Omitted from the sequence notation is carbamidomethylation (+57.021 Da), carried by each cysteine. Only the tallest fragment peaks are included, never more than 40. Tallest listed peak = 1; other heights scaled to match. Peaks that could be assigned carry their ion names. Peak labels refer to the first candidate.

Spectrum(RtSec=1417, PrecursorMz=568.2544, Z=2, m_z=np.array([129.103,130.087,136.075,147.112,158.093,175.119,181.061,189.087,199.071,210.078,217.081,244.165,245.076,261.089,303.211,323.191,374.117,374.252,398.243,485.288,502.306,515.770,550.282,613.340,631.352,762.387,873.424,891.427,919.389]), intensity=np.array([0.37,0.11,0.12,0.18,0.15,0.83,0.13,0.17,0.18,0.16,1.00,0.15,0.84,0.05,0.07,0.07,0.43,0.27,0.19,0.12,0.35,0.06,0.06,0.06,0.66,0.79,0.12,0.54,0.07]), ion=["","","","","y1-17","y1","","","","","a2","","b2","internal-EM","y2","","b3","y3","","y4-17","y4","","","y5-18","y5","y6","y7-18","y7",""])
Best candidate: DEEMEQAKR
Probability correct: 99%
Runners-up: none found
Molecular formula: C44H74N14O19S
Error: -2.9 ppm
Cleavages seen: 7 of 8
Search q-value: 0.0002

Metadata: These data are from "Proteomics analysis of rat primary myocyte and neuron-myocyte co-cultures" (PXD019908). Source species: Rattus norvegicus. The sample: material: neonatal cardiomyocyte and sympathetic neuron co-culture cells; treatment: co-culture with sympathetic stellate neurons. Proteolysis: trypsin. The experiment used Q Exactive as its mass spectrometer.